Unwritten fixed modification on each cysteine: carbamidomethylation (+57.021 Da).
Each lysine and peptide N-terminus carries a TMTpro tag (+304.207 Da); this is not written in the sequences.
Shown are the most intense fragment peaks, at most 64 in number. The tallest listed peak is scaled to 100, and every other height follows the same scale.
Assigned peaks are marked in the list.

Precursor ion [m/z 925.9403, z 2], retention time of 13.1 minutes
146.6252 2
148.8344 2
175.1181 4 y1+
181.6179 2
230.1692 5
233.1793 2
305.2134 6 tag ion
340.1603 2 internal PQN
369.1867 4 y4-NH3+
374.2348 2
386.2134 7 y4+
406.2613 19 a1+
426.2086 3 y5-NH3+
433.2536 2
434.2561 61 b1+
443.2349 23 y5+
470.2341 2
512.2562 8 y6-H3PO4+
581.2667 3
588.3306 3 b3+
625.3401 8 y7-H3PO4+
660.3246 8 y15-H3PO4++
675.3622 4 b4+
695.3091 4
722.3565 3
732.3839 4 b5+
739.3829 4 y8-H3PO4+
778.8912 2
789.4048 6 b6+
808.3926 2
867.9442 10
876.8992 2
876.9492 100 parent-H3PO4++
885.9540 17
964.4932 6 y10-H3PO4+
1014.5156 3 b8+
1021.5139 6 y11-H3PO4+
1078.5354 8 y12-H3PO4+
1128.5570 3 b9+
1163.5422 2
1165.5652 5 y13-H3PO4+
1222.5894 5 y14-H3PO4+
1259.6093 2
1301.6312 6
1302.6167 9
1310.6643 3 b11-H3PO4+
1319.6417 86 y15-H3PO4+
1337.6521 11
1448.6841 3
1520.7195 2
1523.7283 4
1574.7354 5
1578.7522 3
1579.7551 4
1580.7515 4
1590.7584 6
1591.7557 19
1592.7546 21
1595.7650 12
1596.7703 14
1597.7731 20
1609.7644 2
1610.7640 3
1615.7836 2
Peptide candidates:
1. EPGSGGPQNLS[Phospho]GPGGR | 99%
Modified residues: phosphorylation on S11; Precursor mass error: +0.9 ppm; Matched intensity: 65%; Cleavages seen: 10 of 15; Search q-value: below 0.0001; Protein match: Nonsense-mediated mRNA decay factor SMG9 (SMG9, Q9H0W8); Species: Homo sapiens; Neutral mass: 1849.866 Da; Stretches of unproven order: P2-G3, P7-Q8, L10-S11, P13-G15

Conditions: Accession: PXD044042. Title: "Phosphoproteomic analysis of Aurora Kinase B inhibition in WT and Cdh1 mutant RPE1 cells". Biological source: Homo sapiens. Recorded for this sample: strain: RPE1; material: cells; tmt mix: wild type and Cdh1 mutant, barasertib and untreated. Protein cleavage by trypsin. Instrument and fragmentation method: Orbitrap Eclipse, HCD.